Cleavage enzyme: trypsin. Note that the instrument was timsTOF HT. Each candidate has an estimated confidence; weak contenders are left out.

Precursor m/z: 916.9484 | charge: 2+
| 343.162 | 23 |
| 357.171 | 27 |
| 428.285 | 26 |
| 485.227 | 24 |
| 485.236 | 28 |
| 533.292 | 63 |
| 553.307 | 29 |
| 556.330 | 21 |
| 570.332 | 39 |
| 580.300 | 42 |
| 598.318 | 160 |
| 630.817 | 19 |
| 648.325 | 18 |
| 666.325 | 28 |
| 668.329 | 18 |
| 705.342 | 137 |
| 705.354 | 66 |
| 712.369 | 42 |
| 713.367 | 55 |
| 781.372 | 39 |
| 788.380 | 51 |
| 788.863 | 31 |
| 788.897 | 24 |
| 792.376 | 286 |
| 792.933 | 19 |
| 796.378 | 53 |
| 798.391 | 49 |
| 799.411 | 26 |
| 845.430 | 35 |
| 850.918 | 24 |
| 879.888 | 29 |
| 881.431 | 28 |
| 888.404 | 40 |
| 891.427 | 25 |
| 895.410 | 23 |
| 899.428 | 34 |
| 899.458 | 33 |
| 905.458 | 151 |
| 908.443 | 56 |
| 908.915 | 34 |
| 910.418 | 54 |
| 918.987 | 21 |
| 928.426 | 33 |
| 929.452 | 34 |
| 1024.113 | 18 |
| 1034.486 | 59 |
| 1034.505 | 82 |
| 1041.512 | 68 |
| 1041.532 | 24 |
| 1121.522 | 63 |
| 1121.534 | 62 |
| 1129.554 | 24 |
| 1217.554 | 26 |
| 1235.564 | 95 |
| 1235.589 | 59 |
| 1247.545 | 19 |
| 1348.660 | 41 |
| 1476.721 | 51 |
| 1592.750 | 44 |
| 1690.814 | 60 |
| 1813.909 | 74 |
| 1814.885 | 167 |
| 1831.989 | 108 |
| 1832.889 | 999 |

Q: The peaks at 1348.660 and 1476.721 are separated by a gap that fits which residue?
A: The spacing of 128.061 matches glutamine (Q), whose residue mass is 128.059.

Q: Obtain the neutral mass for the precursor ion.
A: Applying (m/z − 1.00728) × 2 yields 1831.882 Da.

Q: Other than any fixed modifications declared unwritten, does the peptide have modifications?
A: None to report.

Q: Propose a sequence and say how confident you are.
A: AAVDQLNSEISGDDSIAK 99%

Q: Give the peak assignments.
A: internal-VDQ 343.162, b4 357.171, b5 485.236, y5 533.292, b6-H2O 580.300, b6 598.318, y6 648.325, y13-NH3(2+) 666.325, y7 705.342, b7 712.369, b8-H2O 781.372, y8 792.376, y15(2+) 796.378, y17(2+) 881.431, y9 905.458, precursor-NH3(2+) 908.443, b9-H2O 910.418, b9 928.426, y10 1034.505, b10 1041.512, y11 1121.534, y12-H2O 1217.554, y12 1235.564, y13 1348.660, y14 1476.721, y16 1690.814, precursor 1832.889

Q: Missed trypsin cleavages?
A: No missed sites.

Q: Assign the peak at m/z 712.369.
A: What appears at m/z 712.369 is b7, namely the first 7 residues (AAVDQLN), charge 1+.